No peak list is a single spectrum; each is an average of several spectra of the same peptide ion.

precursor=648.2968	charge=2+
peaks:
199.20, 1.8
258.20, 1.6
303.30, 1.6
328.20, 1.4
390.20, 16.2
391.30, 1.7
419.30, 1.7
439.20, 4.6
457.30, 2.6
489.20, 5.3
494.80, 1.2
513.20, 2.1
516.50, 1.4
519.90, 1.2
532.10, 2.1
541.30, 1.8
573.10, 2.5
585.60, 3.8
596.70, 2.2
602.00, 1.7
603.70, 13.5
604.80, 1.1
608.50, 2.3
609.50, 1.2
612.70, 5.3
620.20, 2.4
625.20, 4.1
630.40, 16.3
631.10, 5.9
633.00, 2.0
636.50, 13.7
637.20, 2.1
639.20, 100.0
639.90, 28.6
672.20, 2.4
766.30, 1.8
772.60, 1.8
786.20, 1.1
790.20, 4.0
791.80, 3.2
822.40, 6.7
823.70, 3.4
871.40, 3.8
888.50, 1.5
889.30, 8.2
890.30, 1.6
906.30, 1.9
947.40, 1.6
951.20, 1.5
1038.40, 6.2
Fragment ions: 390.20 y3 +SQR | 489.20 y4 +V | 636.50 y5 +F | 822.40 y7 +GE | 1038.40 y9 +SE | 457.30 b4-NH3 | 513.20 b5-H2O | 790.20 b7-NH3 | 889.30 b8-NH3 | 639.20 p-H2O++ | 391.30 y3 isotope | 890.30 b8-NH3 isotope
Leading candidate: QESEGEFVSQR (prob. 99%)
Modified residues: none | Matched intensity: 55% | Bonds covered: 5 of 10 | Organism: Schizosaccharomyces pombe | Order taken from the database: Q1-E2, S3-E4, G5-E6, S9-R11

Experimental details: The sample analysed here came from Schizosaccharomyces pombe. Which fragmentation method? CID. Fragment tolerance: 0.5 m/z.